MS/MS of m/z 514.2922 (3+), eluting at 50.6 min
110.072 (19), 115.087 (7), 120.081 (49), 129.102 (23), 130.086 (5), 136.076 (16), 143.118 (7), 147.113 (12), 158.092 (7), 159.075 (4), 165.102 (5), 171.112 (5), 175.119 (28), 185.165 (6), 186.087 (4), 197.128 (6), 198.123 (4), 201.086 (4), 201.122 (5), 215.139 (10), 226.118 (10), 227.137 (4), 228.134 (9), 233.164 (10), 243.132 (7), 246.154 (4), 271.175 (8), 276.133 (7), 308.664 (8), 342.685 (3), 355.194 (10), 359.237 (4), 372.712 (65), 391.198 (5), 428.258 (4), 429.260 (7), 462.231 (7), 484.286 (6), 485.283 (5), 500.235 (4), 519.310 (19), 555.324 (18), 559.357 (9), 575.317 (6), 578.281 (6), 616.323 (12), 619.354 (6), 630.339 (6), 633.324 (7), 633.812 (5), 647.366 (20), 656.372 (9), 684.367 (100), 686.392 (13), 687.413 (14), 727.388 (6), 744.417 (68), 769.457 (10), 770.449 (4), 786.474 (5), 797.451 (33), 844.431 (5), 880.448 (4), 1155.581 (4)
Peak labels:
147.113: y1
519.310: y4
647.366: y5
744.417: y6
372.712: y6 2+
484.286: b4
555.324: b5
684.367: b6
342.685: b6 2+
797.451: b7
129.102: y1-H2O
130.086: y1-NH3
630.339: y5-NH3
727.388: y6-NH3
656.372: a6
769.457: a7
198.123: internal-PQ-CO
201.086: internal-AE
215.139: internal-EL-CO
226.118: internal-PQ
243.132: internal-EL
Peptide: DRVLAELPQCLRK, probability 99%
Intensity explained: 55%
Protein's organism: Homo sapiens
Neutral mass: 1539.855 Da

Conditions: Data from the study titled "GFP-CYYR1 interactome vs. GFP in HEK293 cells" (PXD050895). The sample under study is from Homo sapiens. GFP-Trap pull-down from transfected HEK293 lysates, on-bead trypsin/LysC digestion, C18 StageTip desalting; nanoLC (50 cm C18, 91 min gradient) on Q Exactive HF-X, data-dependent top-20 HCD, label-free quantification. Digest: trypsin. Fragmentation: HCD; instrument: Q Exactive HF-X.